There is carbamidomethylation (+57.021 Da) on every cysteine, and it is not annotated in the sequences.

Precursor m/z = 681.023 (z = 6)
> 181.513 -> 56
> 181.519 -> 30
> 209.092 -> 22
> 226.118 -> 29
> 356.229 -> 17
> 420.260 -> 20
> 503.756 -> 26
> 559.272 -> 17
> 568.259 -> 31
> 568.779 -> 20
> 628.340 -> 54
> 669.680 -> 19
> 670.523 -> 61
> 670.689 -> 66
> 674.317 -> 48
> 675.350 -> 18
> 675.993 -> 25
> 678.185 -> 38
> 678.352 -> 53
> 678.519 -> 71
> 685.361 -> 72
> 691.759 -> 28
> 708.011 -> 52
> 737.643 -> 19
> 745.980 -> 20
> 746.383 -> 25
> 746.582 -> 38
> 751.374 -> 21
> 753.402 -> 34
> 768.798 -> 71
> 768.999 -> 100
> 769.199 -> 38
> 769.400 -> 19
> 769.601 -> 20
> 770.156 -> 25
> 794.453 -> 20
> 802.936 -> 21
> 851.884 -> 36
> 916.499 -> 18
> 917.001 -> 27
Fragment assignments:
628.340,y6
685.361,y7
503.756,y10(2+)
674.317,y13(2+)
851.884,y16(2+)
568.259,y16(3+)
708.011,y20(3+)
356.229,b3
753.402,b13(2+)
802.936,b14(2+)
916.499,b16(2+)
559.272,y11-H2O(2+)
226.118,b2-NH3
678.185,parent-NH3(6+)
420.260,internal KPPP
678.352,parent-NH3(6+) isotope
678.519,parent-NH3(6+) 2nd isotope
917.001,b16(2+) isotope
Peptide matches:
1. NKLVRPHQIM[Oxidation]SGQVQVKPPPKPEEPDEPSHGPASPTR | 90%
Modifications: oxidation on M10
Chemical formula: C177H286N54O55S
Calculated monoisotopic mass: 4080.0963 Da
Share of listed intensity explained: 47%
Cleavages seen: 10 of 36
Protein match: Uncharacterized protein (CHLRE_15g639100v5, A0A2K3CWR1)
Residues: 481-517

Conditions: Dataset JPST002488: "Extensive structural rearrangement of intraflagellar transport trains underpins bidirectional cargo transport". Biological source: Chlamydomonas reinhardtii. Deciliated cilia cross-linked in situ with 1 mM DSSO, acetone precipitated, reduced, alkylated, digested with trypsin/LysC, C18 desalted, fractionated by Superdex 30 size exclusion chromatography; Orbitrap Eclipse LC-MS with FAIMS at several compensation voltages. Sample details: strain: CC-4422 (dhc1b-3, mt+); genotype: dhc1b-3 temperature-sensitive dynein-2 heavy chain mutant; material: cilia; treatment: 34 °C for 10 hours, in situ DSSO cross-linking; medium: Tris-acetate-phosphate (TAP); extract: DSSO cross-linked peptides, size exclusion chromatography fraction; fraction: SEC B2. Protein cleavage by trypsin. Measurements were performed with Orbitrap Eclipse as the instrument.